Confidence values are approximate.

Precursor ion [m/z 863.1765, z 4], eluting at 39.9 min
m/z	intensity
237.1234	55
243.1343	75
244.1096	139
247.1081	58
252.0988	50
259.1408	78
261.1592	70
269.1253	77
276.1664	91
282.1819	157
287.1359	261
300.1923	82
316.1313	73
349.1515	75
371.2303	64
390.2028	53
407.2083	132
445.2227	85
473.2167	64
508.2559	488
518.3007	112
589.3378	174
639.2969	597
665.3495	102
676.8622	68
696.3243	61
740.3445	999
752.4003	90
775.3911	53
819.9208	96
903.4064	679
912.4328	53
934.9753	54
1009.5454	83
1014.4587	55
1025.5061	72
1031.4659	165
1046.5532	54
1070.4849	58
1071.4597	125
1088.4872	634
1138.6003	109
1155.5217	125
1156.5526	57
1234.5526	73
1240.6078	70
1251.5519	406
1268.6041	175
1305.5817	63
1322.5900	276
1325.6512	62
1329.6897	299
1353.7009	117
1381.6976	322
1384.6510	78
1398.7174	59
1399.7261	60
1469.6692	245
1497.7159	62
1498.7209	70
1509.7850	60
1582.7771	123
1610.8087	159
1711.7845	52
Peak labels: 276.1664: y2, 407.2083: y3, 508.2559: y4, 639.2969: y5, 740.3445: y6, 903.4064: y7, 1031.4659: y8, 1088.4872: y9, 1251.5519: y10, 1322.5900: y11, 1469.6692: y12, 1711.7845: y14, 287.1359: b3, 473.2167: b4, 1497.7159: b12, 1610.8087: b13, 1070.4849: y9-18, 1071.4597: y9-17, 269.1253: b3-18, 259.1408: a3, 445.2227: a4, 243.1343: internal-EL, 244.1096: internal-GW, 261.1592: internal-LF, 316.1313: internal-WE, 349.1515: internal-YGQ, 371.2303: internal-IKE, 390.2028: internal-ELF, 518.3007: internal-YQII, 1498.7209: b12 iso1
First choice: TQGWETSFRYQIIKELFAYGQYTMTMTR, secure
Intensity explained: 66%; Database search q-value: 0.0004; Organism: Nitrospira moscoviensis; Neutral mass: 3448.677 Da; Residues the ladder does not order: T1-G3, E5-I12, E15-L16, T27-R28

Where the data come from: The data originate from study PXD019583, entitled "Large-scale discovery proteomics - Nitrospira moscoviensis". Sample: Nitrospira moscoviensis. Experimental condition: strain: M-1; genome: NZ_CP011801.1; material: cells; medium: NOB mineral salts medium with nitrite; setting: membrane bioreactor, steady state; extract: membrane protein fraction (DDM solubilised). Peptides were produced with trypsin as the protease. Mass spectrometer used: Q Exactive.